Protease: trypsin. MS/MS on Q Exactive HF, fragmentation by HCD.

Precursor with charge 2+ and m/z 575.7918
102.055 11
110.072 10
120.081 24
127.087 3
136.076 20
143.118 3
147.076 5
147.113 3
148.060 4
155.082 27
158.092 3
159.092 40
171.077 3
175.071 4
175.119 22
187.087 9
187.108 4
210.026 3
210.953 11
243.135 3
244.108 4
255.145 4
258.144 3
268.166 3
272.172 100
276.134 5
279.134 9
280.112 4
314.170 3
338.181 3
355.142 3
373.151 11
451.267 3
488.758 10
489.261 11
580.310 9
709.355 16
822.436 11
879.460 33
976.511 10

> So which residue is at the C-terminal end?
Arginine (R)

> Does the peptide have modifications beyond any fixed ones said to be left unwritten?
No.

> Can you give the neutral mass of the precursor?
Taking the proton mass 1.00728 off the m/z and then multiplying by 2 gives 1149.569 Da.

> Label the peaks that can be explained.
175.119 = y1 +R, 338.181 = y2 +Y, 451.267 = y3 +L, 580.310 = y4 +E, 709.355 = y5 +E, 822.436 = y6 +L, 879.460 = y7 +G, 976.511 = y8 +P, 488.758 = y8^2, 175.071 = b2 +SS, 158.092 = y1-NH3, 147.076 = a2, 268.166 = internal-PGL, 102.055 = Imm-E, 136.076 = Imm-Y, 489.261 = y8^2 isotope

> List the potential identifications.
1. SSPGLEELYR - 0.99

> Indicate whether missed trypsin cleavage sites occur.
No missed cleavages.

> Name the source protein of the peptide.
Cell cycle and apoptosis regulator protein 2 (CCAR2, Q8N163), residues 314 to 323.